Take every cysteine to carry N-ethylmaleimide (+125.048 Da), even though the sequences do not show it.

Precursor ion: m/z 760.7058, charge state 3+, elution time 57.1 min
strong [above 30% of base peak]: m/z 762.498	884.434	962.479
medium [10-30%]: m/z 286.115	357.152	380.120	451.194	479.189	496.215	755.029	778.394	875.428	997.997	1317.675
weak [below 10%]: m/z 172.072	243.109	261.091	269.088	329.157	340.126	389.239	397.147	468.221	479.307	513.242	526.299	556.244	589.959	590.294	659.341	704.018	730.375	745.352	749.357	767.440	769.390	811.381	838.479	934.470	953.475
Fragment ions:
b(2): 172.07
internal-NAG: 243.11
b(3)-NH3: 269.09
b(3): 286.12
a(4): 329.16
b(4)-NH3: 340.13
b(4): 357.15
y(3): 389.24
b(5)-NH3: 397.15
internal-PDHT: 451.19
b(6)-NH3: 496.22
b(6): 513.24
y(4): 526.30
y(11)++: 659.34
precursor-NH3+++: 755.03
y(6): 767.44
y(13)-H2O++: 769.39
y(13)++: 778.39
y(7): 838.48
y(15)-H2O++: 875.43
y(15)++: 884.43
y(17)-H2O++: 953.48
y(17)++: 962.48
y(18)++: 998.00
y(11): 1317.68
Candidate: GNNAGVPDHTPMNHALQHLEK
Confidence in the match: confident, 99%
Modified residues: none; Calculated mass: 2279.0865 Da; Share of listed intensity explained: 72%; Bonds covered: 10 of 20; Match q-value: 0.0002; Observed mass: 2279.096 Da; Order taken from the database: G1-N2, G5-V6, P7-D8, H9-T10, P11-H14, L16-Q17, L19-K21

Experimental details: organism=Drosophila melanogaster. Sample details: strain: S2R+; material: cells; silac mix: Hakai knockdown (heavy) vs lacZ control knockdown (light), forward. Digestion: trypsin. How were the spectra acquired? On Q Exactive Plus, using HCD.